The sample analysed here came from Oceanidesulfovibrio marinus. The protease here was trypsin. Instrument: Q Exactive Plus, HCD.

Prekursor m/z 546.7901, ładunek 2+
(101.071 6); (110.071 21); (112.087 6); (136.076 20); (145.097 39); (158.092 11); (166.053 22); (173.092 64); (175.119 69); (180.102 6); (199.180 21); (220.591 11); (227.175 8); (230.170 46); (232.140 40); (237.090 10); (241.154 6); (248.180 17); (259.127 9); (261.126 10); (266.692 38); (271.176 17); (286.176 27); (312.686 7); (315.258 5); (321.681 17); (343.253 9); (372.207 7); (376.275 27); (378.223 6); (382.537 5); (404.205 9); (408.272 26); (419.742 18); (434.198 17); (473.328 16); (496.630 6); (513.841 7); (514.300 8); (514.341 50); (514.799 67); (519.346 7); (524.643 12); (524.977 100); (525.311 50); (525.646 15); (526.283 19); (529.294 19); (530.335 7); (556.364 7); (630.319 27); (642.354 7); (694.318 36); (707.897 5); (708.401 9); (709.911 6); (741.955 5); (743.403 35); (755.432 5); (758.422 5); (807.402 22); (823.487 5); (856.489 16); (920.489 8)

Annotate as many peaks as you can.
R-NH3 immonium 112.09
a2 145.10
y1-NH3 158.09
b2 173.09
y1 175.12
y2 232.14
b3 286.18
y7-CH4SO++ 372.21
y7++ 404.21
y4 434.20
y6-CH4SO 630.32
y6 694.32
y7-CH4SO 743.40
y7 807.40
y8-CH4SO 856.49
y8 920.49

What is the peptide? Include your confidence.
  TAIIM(+15.99)LSDGR (confidence 0.99)

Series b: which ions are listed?
b2 and b3.

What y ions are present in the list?
y1, y2, y4, y6, y7 and y8.

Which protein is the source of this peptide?
OmpA-like domain-containing protein (DQK91_12675, A0A6P1ZG84), residues 139 to 148.

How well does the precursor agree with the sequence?
Theory gives m/z 546.7895; the error is then +1.1 ppm.